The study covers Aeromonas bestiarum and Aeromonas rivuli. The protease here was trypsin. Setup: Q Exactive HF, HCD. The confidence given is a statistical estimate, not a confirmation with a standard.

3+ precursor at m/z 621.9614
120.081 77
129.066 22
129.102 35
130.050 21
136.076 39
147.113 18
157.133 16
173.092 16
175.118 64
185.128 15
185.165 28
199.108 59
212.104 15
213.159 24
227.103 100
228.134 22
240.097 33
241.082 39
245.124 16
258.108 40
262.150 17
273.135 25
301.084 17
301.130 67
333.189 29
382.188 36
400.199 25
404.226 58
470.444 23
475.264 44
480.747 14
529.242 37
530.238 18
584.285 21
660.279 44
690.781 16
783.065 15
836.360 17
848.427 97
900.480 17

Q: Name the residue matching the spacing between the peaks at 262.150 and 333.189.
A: Gap of 71.039 observed, consistent with residue mass 71.037 for alanine (A).

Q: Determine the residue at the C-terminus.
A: R, arginine.

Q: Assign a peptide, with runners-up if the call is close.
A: HYVEMVQEPEFAAASR
Conf.: very strong, 99%

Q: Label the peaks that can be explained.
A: 120.08 immonium F; 136.08 immonium Y; 175.12 y1; 199.11 int EP-CO; 227.10 int EP; 228.13 int VQ; 240.10 int QE-H2O; 245.12 y2-NH3; 258.11 int QE; 262.15 y2; 273.14 a2; 301.13 b2; 333.19 y3; 382.19 b3-H2O; 400.20 b3; 404.23 y4; 475.26 y5; 529.24 b4; 660.28 b5; 848.43 y8

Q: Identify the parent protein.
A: Isocitrate lyase (aceA, A0A653KUY0, Aeromonas veronii), residues 385 to 400; it is shared, with other genes numbering 2.